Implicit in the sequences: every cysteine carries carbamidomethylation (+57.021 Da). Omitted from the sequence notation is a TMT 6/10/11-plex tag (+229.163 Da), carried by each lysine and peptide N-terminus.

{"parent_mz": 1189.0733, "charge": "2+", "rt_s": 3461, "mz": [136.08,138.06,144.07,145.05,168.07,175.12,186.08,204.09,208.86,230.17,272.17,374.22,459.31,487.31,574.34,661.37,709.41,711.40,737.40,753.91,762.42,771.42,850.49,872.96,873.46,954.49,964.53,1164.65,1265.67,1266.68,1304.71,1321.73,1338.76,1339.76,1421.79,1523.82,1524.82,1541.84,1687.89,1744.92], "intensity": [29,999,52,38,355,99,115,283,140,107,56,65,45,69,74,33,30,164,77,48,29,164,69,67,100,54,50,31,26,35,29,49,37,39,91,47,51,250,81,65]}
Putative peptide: GSLSYLN(+1038.38)VTR - 90%
Theoretical neutral mass: 2376.1257 Da | Mass error: +2.7 ppm | Backbone bonds with an ion: 7 of 9 | Order not fixed by the main ion series: G1-S2, V8-T9
Peak labels: 136.08 imm(Y), 138.06 ox HexNAc fragment, 144.07 ox HexNAc fragment, 168.07 ox HexNAc-2H2O, 175.12 y1+, 186.08 ox HexNAc-H2O, 204.09 ox HexNAc, 230.17 whole tag, 374.22 b2+, 459.31 a3+, 487.31 b3+, 574.34 b4+, 709.41 a5+, 737.40 b5+, 771.42 Y1++, 850.49 b6+, 872.96 Y2++, 873.46 Y2++ isotope, 964.53 b7+, 1164.65 b9+, 1338.76 Y0+, 1339.76 Y0+ isotope, 1541.84 Y1+, 1687.89 Y1+Fuc+, 1744.92 Y2+

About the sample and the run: This one is from Homo sapiens. The sample: run type: fraction series; material: cells; fraction: 4. Digestion was done with trypsin. The measurements used Q Exactive HF as the mass spectrometer and HCD for fragmentation.